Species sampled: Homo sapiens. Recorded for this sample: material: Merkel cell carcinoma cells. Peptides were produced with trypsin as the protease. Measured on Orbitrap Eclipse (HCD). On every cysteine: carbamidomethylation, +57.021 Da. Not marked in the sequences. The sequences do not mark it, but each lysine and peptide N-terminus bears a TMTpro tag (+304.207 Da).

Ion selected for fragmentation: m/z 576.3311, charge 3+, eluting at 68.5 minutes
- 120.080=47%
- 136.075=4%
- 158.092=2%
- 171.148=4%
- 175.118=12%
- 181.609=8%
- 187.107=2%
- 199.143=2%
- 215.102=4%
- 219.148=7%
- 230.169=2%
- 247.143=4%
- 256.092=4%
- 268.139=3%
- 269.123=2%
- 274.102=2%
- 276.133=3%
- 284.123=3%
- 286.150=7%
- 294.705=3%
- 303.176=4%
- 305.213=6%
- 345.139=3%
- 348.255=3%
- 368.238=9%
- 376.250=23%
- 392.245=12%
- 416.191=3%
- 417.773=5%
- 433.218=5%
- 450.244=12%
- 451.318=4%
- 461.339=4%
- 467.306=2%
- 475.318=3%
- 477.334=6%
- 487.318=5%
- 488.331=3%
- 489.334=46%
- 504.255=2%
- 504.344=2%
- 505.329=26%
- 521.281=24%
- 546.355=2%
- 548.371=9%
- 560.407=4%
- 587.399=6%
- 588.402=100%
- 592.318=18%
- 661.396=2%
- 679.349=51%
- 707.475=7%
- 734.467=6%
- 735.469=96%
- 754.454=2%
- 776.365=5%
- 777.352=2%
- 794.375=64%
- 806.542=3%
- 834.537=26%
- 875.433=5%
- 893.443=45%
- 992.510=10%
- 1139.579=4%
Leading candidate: AIVFVVDSAAFQR
Confidence: 99%
Other contenders: none in contention
Modifications: only the fixed ones | Elemental formula: C74[13C]7H128N18[15N]2O21 | Calculated mass: 1725.9738 Da | Precursor error: -1.4 ppm | Share of listed intensity explained: 84% | Protein: Signal recognition particle receptor subunit beta (SRPRB, Q9Y5M8) | Precursor neutral mass: 1725.971 Da
Interpreted peaks:
immonium F 120.08
y1-NH3 158.09
VV-CO internal 171.15
y1 175.12
VD-CO internal 187.11
VV internal 199.14
VD internal 215.10
VF-CO internal 219.15
VF internal 247.14
DSA-H2O internal 256.09
DSA internal 274.10
FQ internal 276.13
y2-NH3 286.15
y2 303.18
whole tag 305.21
DSAA internal 345.14
a1 348.26
b1 376.25
y3-NH3 433.22
y3 450.24
a2 461.34
b2 489.33
y4-NH3 504.26
y4 521.28
a3 560.41
b3 588.40
y5 592.32
y6 679.35
a4 707.48
b4 735.47
y7-H2O 776.37
y7-NH3 777.35
y7 794.38
a5 806.54
b5 834.54
y8-H2O 875.43
y8 893.44
y9 992.51
y10 1139.58